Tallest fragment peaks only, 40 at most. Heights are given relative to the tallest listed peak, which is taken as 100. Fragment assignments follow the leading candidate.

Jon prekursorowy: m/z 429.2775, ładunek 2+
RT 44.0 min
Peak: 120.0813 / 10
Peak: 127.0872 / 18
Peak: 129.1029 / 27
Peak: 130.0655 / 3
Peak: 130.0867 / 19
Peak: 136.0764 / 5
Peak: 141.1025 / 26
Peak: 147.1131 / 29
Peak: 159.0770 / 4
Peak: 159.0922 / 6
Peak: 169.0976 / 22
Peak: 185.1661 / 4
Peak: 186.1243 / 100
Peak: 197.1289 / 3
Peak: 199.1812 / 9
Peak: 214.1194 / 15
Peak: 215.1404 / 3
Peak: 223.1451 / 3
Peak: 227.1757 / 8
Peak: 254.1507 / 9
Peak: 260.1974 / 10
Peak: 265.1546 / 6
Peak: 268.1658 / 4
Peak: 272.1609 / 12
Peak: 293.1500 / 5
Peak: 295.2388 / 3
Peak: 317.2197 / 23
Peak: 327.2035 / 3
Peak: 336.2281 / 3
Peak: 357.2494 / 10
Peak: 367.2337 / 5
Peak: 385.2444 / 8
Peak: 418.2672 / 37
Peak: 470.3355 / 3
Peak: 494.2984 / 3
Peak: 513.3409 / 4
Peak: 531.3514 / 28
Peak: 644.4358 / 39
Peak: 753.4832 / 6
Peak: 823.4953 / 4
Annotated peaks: 147.11 y(1)+, 260.20 y(2)+, 317.22 y(3)+, 418.27 y(4)+, 531.35 y(5)+, 644.44 y(6)+, 214.12 b(2)+, 327.20 b(3)+, 129.10 y(1)-H2O+, 130.09 y(1)-NH3+, 513.34 y(5)-H2O+, 186.12 a(2)+, 159.08 int. TG, 197.13 int. LT-H2O, 199.18 int. LL-CO, 215.14 int. LT, 227.18 int. LL, 254.15 int. LTG-H2O, 272.16 int. LTG, 385.24 int. LLTG
Likeliest peptide: NVLLTGLK (confident)
Molecular formula: C39H72N10O11
Precursor mass error: +2.6 ppm
Bond coverage: 6 of 7
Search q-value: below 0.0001
Protein: V-type ATP synthase subunit E (atpE, A0A0B7GQ60)
Position in protein: 138-145
Order not fixed by the main ion series: N1-V2

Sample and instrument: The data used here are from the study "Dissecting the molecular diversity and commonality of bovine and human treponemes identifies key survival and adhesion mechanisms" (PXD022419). The sample: material: cell pellet. Peptides were generated by digestion with trypsin. What were the spectra measured on? Q Exactive.